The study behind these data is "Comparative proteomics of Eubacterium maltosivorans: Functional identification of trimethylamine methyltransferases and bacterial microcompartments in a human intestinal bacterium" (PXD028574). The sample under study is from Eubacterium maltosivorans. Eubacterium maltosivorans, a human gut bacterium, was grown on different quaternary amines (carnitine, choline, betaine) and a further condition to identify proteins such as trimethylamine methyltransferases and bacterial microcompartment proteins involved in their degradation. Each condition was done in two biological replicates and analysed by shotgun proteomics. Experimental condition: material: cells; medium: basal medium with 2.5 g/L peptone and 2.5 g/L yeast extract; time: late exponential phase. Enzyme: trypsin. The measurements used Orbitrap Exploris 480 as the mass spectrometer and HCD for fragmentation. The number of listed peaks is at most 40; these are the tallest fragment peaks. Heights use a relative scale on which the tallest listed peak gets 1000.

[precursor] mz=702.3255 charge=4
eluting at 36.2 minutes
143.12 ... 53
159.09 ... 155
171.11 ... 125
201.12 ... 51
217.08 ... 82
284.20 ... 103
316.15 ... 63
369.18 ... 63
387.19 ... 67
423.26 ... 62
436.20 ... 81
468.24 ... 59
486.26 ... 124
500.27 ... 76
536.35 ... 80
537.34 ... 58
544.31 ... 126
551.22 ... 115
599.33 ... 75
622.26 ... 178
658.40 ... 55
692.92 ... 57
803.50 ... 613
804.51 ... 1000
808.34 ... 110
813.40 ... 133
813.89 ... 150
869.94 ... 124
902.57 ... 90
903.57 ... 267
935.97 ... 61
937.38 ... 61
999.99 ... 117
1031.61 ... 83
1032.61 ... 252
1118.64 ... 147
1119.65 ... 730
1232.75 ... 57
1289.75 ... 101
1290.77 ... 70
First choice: GSIGTKEPELSGHFGQLMEWADSC(+71.04)R
Estimated confidence: 0.40
Could also be: anything else (0.60)
Neutral mass: 2805.273 Da
Fragment ions: y3 (436.20), y4 (551.22), y5 (622.26), y6 (808.34), y7 (937.38), b6 (544.31), b16^2 (813.40), b17^2 (869.94), b19^2 (999.99), immonium W (159.09), b16^2 M+1 (813.89)